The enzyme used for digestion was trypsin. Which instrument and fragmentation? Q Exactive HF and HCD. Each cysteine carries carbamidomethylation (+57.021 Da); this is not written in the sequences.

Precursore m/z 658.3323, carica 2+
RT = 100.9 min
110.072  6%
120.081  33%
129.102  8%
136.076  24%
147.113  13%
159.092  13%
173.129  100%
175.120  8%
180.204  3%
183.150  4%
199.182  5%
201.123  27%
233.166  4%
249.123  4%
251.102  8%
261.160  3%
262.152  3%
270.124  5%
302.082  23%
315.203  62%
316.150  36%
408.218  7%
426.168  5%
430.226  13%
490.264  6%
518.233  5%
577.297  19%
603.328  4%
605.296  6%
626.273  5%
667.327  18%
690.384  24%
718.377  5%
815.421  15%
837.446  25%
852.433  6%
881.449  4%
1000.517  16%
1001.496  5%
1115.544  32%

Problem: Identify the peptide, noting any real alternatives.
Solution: SLDYFLFDPAK [almost certain]

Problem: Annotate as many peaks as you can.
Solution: 147.113 y1, 315.203 y3, 430.226 y4, 577.297 y5, 690.384 y6, 837.446 y7, 1000.517 y8, 1115.544 y9, 201.123 b2, 316.150 b3, 626.273 b5, 129.102 y1-18, 173.129 a2, 233.166 internal FL-28, 261.160 internal FL, 426.168 internal DYF, 120.081 Imm-F, 136.076 Imm-Y

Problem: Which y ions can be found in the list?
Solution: y1, y3, y4, y5, y6, y7, y8 and y9.